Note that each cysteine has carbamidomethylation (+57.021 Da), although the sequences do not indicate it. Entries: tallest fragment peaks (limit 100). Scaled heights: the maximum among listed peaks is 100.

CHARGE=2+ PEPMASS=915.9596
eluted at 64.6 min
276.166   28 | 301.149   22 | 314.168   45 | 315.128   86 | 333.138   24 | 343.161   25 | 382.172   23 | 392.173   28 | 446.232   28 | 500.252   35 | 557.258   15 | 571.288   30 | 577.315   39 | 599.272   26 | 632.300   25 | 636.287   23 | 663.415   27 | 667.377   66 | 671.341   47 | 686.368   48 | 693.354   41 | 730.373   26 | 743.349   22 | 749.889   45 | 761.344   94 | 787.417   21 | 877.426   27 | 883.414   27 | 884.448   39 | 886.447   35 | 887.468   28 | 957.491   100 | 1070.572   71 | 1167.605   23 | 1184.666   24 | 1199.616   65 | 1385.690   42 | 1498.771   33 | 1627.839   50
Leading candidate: KIEDSIEAAIEWLEAN
Chance of being right: 99%
Modified residues: none
Chemical formula: C81H127N19O29
Matched intensity: 56%
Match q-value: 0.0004
Protein: Heat shock 70 kDa protein 3 (HSP70-3, O65719)
Observed mass: 1829.905 Da
Residues whose order the peaks leave open: K1-I6, E7-A8, A15-N16
Assignments: 314.168 (int(IEA)), 315.128 (y3-H2O), 333.138 (y3), 500.252 (int(AIEW)), 632.300 (y5), 686.368 (b6), 693.354 (b12^2), 749.889 (b13^2), 761.344 (y6), 886.447 (b8), 957.491 (b9), 1070.572 (b10), 1199.616 (b11), 1385.690 (b12), 1498.771 (b13), 1627.839 (b14)

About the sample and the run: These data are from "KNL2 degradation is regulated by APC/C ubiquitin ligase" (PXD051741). The sample derives from Arabidopsis thaliana. Sample details: extract: IgG bead affinity purification, in-gel tryptic digest. Digest: trypsin. Measurements were performed with maXis as the instrument.